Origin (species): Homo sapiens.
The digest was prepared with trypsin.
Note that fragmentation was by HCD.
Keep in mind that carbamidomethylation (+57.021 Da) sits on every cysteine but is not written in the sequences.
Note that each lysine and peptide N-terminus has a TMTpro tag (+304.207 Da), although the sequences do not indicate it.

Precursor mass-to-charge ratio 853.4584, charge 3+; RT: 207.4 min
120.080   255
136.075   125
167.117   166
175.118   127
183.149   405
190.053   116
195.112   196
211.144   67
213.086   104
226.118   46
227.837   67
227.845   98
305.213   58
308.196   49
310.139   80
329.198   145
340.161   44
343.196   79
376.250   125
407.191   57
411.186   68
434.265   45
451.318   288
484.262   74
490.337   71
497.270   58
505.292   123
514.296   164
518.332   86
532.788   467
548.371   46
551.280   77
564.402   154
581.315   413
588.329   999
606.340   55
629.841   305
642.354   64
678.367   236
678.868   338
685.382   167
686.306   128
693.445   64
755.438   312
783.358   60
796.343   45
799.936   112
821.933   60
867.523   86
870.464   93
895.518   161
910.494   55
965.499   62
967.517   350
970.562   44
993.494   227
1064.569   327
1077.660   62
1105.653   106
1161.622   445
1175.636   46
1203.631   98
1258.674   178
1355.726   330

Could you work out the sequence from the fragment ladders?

The neutral mass is 2557.353 Da for the 3+ precursor at m/z 853.4584.

y series read C-terminus first; origin at water plus a proton (19.018):
y1 175.118: +156.100 = R
y 514.296: +339.178 = an unread stretch
y 642.354: +128.058 = Q
y 755.438: +113.084 = L/I
y 870.464: +115.026 = D
y 967.517: +97.053 = P
y 1064.569: +97.052 = P
y 1161.622: +97.053 = P
y 1258.674: +97.052 = P
y 1355.726: +97.052 = P
Final y -> MH+: 1202.63 = an unread stretch

b series, read from the N-terminus, beginning at a proton (1.007):
b1 376.250: +375.243 = A with the terminal +304.21
b2 505.292: +129.042 = E
b3 686.306: +181.014 = T(+79.97)
b4 783.358: +97.052 = P
b6 993.494: +210.136 = a gap that could be L/I + P
b8 1203.631: +210.137 = a gap that could be L/I + P

So far the sequence reads AET(ph)P{210.136}{210.137}PPPPPDLQ{339.178}R, with masses in place of the unread parts. L is written for L/I.

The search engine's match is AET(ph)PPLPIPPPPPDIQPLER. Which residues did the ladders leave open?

210.136: PL, 210.137 by calculation
210.137: PI, 210.137 by calculation
339.178: PLE, 339.179 by calculation
The whole peptide comes to 2557.352 Da, against 2557.353 measured.

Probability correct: 0.99
Identified fragments: 167.117 internal-PP-CO, 175.118 y1, 183.149 internal-PL-CO, 195.112 internal-PP, 211.144 internal-PL, 213.086 internal-PD, 226.118 internal-QP, 305.213 whole tag, 308.196 internal-PPL, 310.139 internal-PPD, 376.250 b1, 407.191 internal-PPPD, 484.262 y8(2+), 497.270 y4-NH3, 505.292 b2, 514.296 y4, 518.332 internal-PPLPI, 532.788 y9(2+), 551.280 internal-PPDIQ, 581.315 y10(2+), 588.329 b3-H3PO4, 629.841 y11(2+), 642.354 y5, 678.367 y12(2+), 678.868 y12(2+) M+1, 685.382 b4-H3PO4, 686.306 b3, 755.438 y6, 783.358 b4, 870.464 y7, 895.518 b6-H3PO4, 965.499 a6, 967.517 y8, 993.494 b6, 1064.569 y9, 1105.653 b8-H3PO4, 1161.622 y10, 1175.636 a8, 1203.631 b8, 1258.674 y11, 1355.726 y12